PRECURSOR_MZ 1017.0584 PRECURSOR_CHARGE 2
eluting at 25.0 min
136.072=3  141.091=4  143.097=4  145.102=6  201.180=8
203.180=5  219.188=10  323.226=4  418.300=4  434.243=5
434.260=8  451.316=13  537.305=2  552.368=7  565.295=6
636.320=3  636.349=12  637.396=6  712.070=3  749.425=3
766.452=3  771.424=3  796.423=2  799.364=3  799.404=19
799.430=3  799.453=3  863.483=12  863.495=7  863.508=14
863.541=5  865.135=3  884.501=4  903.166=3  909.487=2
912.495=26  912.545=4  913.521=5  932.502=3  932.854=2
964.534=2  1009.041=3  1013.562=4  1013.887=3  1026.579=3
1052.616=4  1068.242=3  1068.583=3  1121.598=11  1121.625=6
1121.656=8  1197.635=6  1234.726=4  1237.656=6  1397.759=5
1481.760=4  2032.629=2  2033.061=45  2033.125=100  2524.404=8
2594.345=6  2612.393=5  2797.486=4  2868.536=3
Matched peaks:
y1: 451.316
y2: 552.368
y4: 796.423
y7: 1121.598
y9: 1397.759
b1: 434.260
b2: 565.295
b3: 636.349
b4: 799.404
b5: 912.495
b8: 1237.656
a2: 537.305
Call: [+304.2054]-EMAYIPLDEDTK[+304.2054] (near certain, 99%)
Modified residues: an iTRAQ 8-plex tag on the N-terminus and an iTRAQ 8-plex tag on K12
Formula: C76[13C]14H145N19[15N]2O29S
Backbone bonds with an ion: 8 of 11
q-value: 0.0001
Protein: ADP,ATP carrier protein (Ahy_A09g046623, A0A444XC33)
Residues: 496-507
Order not fixed by the main ion series: P6-D8, E9-D10

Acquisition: Sample: Arachis hypogaea. Experimental condition: run type: fraction series; material: shell; extract: high-pH reversed-phase peptide fraction; itraq channels: mixed treatment conditions. Digestion enzyme: trypsin. Run on TripleTOF 5600.